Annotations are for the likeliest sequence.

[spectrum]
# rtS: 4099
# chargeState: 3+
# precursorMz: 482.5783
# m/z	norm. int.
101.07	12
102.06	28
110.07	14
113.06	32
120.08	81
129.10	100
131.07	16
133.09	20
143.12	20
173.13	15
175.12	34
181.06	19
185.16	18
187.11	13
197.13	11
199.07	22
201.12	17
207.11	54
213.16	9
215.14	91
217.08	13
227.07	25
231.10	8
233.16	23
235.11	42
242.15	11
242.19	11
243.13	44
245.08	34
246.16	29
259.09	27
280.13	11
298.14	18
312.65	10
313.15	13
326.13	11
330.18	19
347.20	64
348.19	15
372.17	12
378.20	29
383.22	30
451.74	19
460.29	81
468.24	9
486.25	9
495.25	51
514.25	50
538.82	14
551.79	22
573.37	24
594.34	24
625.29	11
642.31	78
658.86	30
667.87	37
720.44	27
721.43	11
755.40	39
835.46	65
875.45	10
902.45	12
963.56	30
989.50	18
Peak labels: 246.16 = y2, 383.22 = y3, 514.25 = y4, 642.31 = y5, 755.40 = y6, 378.20 = y6++, 451.74 = y7++, 989.50 = y8, 495.25 = y8++, 551.79 = y9++, 245.08 = b2, 625.29 = y5-NH3, 313.15 = y5-NH3++, 486.25 = y8-H2O++, 227.07 = b2-H2O, 326.13 = b3-H2O, 102.06 = a1, 217.08 = a2, 330.18 = LSF-H2O internal, 348.19 = LSF internal, 101.07 = immonium Q, 110.07 = immonium H, 120.08 = immonium F
Proposed peptide: EDVLSFIQMHRA (prob. 0.99)
Elemental formula: C63H100N18O19S
Calculated monoisotopic mass: 1444.7133 Da
Mass error: -0.1 ppm
Share of listed intensity explained: 36%
Protein: Cap-specific mRNA (nucleoside-2'-O-)-methyltransferase 1 (CMTR1, Q8N1G2)
Position in protein: 824-835
Observed mass: 1444.713 Da
Another precursor seems to contribute: IEEIKDFLLTAR (3+), giving 175.12 = y1, 243.13 = b2, 347.20 = y3, 372.17 = b3, 460.29 = y4, 573.37 = y5, 720.44 = y6, 835.46 = y7, 875.45 = b7, 963.56 = y8

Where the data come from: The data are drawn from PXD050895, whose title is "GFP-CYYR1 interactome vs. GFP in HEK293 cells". The sample originates from Homo sapiens. Cleaved with trypsin. Run on Q Exactive HF-X, fragmented with HCD.